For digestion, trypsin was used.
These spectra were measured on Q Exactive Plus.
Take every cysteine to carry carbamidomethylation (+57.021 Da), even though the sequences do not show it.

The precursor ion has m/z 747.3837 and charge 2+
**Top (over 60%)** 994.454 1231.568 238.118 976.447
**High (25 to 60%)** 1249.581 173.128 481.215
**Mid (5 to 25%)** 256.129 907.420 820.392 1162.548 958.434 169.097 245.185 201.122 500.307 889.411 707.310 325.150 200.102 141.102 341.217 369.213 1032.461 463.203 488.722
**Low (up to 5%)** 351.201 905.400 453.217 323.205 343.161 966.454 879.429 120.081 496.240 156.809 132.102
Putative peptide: AQGSHPELSSPASIL (firm, 99%)
Formula: C64H104N18O23; Calculated mass: 1492.7522 Da; Precursor mass error: +0.5 ppm; Matched intensity: 90%; Bond coverage: 9 of 14; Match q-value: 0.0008; Neutral mass: 1492.753 Da; Residues whose order the peaks leave open: A1-Q2, G3-H5, P6-E7, P11-A12
Explained peaks:
132.102  y1
141.102  internal PA-CO
169.097  internal PA
173.128  internal LS-CO
200.102  b2
201.122  internal LS
238.118  internal SPA-H2O
245.185  y2
256.129  internal SPA
343.161  internal SSPA
369.213  internal PASI
453.217  a5
463.203  b5-H2O
481.215  b5
488.722  b10-H2O(2+)
500.307  y5
707.310  b7
820.392  b8
879.429  a9
889.411  b9-H2O
907.420  b9
976.447  b10-H2O
994.454  b10
1162.548  b12
1231.568  b13-H2O
1249.581  b13